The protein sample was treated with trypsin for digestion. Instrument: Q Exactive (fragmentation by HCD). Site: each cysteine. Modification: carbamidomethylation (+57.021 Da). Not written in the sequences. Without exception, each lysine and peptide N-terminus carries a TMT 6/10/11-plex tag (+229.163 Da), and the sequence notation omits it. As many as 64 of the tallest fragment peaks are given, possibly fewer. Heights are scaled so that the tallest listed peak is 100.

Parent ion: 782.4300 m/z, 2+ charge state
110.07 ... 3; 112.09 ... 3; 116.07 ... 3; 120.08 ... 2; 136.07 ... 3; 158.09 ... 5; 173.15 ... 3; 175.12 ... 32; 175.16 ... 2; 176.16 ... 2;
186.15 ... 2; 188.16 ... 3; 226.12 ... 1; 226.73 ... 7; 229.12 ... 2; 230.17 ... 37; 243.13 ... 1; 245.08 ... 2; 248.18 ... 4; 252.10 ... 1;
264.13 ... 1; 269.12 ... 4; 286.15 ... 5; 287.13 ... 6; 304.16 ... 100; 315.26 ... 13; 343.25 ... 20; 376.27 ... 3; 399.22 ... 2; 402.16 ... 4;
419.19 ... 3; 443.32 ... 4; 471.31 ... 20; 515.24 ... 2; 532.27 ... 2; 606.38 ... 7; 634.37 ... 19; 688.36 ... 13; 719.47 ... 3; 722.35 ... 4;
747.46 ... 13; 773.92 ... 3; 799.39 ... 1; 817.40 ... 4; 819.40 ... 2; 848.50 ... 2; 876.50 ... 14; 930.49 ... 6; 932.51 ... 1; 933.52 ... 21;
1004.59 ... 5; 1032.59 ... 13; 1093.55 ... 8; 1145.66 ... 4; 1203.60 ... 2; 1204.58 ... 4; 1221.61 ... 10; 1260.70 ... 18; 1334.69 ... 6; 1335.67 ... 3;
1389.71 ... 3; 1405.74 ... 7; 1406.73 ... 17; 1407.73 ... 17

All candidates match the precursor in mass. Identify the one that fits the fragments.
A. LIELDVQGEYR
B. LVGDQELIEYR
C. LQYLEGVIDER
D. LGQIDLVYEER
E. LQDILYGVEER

C

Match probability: 0.99
Assigned peaks: 175.12 [y1] | 304.16 [y2] | 419.19 [y3] | 532.27 [y4] | 688.36 [y6] | 817.40 [y7] | 930.49 [y8] | 1093.55 [y9] | 1221.61 [y10] | 343.25 [b1] | 471.31 [b2] | 634.37 [b3] | 747.46 [b4] | 876.50 [b5] | 933.52 [b6] | 1032.59 [b7] | 1145.66 [b8] | 1260.70 [b9] | 158.09 [y1-NH3] | 286.15 [y2-H2O] | 287.13 [y2-NH3] | 402.16 [y3-NH3] | 515.24 [y4-NH3] | 799.39 [y7-H2O] | 1203.60 [y10-H2O] | 1204.58 [y10-NH3] | 315.26 [a1] | 443.32 [a2] | 606.38 [a3] | 719.47 [a4] | 848.50 [a5] | 1004.59 [a7] | 773.92 [precursor-NH3++] | 229.12 [internal ID] | 243.13 [internal LE] | 245.08 [internal DE] | 399.22 [internal LEGV] | 112.09 [imm. R-NH3] | 136.07 [imm. Y] | 230.17 [whole tag]